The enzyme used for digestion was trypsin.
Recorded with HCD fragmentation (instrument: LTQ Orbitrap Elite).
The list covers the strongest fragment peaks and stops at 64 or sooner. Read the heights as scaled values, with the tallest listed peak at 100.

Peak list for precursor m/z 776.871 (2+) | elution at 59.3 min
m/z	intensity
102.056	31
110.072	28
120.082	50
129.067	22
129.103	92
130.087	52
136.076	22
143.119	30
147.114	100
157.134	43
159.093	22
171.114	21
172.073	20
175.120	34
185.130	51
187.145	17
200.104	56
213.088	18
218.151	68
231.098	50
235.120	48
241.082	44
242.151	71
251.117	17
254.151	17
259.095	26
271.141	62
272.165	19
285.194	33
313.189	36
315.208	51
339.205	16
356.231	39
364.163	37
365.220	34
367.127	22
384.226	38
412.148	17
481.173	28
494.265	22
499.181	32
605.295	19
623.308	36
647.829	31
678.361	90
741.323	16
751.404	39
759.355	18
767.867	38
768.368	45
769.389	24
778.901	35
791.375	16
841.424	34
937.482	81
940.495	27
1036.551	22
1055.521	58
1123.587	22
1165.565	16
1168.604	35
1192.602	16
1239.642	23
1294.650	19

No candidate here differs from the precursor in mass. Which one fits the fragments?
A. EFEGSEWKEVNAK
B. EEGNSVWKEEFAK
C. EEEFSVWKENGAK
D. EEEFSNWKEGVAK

It is B, EEGNSVWKEEFAK. Matched b and y ions per candidate: 2 for A, 12 for B, 5 for C and 5 for D.

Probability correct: 0.99
Fragment assignments: a1 (102.056), F immonium (120.082), y1-H2O (129.103), y1-NH3 (130.087), y1 (147.114), W immonium (159.093), y2 (218.151), a2 (231.098), b2-H2O (241.082), b2 (259.095), y3 (365.220), b4-H2O (412.148), y4 (494.265), b5-H2O (499.181), y5-H2O (605.295), y5 (623.308), y11++ (647.829), y6 (751.404), prec-H2O++ (767.867), prec-H2O++ isotope (768.368), y7 (937.482), y8 (1036.551), y9 (1123.587), y11 (1294.650)